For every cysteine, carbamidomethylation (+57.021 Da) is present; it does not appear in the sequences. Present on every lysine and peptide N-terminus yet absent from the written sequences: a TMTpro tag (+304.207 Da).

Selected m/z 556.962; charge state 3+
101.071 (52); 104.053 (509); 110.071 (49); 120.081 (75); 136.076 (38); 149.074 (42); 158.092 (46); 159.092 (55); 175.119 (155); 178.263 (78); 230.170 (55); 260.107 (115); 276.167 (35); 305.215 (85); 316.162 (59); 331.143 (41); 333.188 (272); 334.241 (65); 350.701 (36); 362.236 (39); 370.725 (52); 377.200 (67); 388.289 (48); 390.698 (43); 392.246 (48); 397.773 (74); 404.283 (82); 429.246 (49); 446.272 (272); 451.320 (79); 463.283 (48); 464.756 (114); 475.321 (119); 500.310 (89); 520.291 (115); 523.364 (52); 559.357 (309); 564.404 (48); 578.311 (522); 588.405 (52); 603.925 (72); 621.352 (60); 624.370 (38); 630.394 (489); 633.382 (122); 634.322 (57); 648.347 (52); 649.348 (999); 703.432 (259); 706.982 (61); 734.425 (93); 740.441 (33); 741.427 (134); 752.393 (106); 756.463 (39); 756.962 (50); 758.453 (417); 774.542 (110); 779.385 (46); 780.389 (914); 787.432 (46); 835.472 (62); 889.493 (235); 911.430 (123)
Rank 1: SADAMMQALLGTR (99%)
Modifications: only the fixed ones
Molecular formula: C63[13C]7H122N18[15N]2O22S2
Matched intensity: 70%
Backbone bonds with an ion: 12 of 12
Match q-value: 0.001
Protein match: Troponin I, cardiac muscle (Tnni3, P48787)
Precursor neutral mass: 1667.864 Da
Specificity: one end was not made by the enzyme
Residues the ladder does not order: none
Peak annotations: {"101.071": "Q immonium", "104.053": "M immonium", "158.092": "y(1)-17", "175.119": "y(1)", "260.107": "internal-MQ", "276.167": "y(2)", "305.215": "intact tag", "316.162": "y(3)-17", "331.143": "internal-MQA", "333.188": "y(3)", "370.725": "y(7)-18^2+", "392.246": "b(1)", "429.246": "y(4)-17", "446.272": "y(4)", "463.283": "b(2)", "559.357": "y(5)", "578.311": "b(3)", "621.352": "a(4)", "630.394": "y(6)", "649.348": "b(4)", "740.441": "y(7)-18", "741.427": "y(7)-17", "752.393": "a(5)", "758.453": "y(7)", "780.389": "b(5)", "889.493": "y(8)", "911.430": "b(6)"}

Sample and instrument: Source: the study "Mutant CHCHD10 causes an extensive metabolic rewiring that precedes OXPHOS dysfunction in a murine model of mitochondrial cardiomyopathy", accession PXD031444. Sample origin: Mus musculus. Recorded for this sample: material: heart. Peptides were produced with trypsin as the protease. Fragmentation by HCD; spectra measured on Orbitrap Fusion Lumos.